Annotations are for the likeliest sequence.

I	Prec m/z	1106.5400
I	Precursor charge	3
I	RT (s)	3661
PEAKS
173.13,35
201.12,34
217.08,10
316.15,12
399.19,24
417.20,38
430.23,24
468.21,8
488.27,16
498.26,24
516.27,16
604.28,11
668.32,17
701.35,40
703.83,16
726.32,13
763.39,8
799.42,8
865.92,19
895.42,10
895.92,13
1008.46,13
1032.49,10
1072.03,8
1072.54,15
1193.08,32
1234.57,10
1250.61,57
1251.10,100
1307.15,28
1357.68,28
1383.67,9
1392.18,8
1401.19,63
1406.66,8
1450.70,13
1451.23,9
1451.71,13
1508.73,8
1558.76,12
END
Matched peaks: 430.23 = y4, 701.35 = y7, 1032.49 = y10, 1234.57 = y12, 865.92 = y17(2+), 1072.03 = y21(2+), 1193.08 = y24(2+), 1250.61 = y25(2+), 1307.15 = y26(2+), 1357.68 = y27(2+), 1401.19 = y28(2+), 1450.70 = y29(2+), 1558.76 = y31(2+), 201.12 = b2, 417.20 = b4, 516.27 = b5, 316.15 = y3-17, 399.19 = b4-18, 498.26 = b5-18, 799.42 = b8-18, 1392.18 = b28-17(2+), 173.13 = a2, 488.27 = a5, 217.08 = internal TD, 1072.54 = y21(2+) M+1
Possible peptides: {"TVTDVSTIDGNAAELVSGRPVSDTTEPSSPEGK selected as M+1": "fairly confident, 90%"}
Elemental formula: C137H226N38O57
Monoisotopic mass: 3315.5954 Da
Explained intensity: 69%
Bond coverage: 13 of 32
Neutral mass: 3316.598 Da (M+1 peak)

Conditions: The biological material was derived from Homo sapiens. For these spectra the fragmentation method was HCD.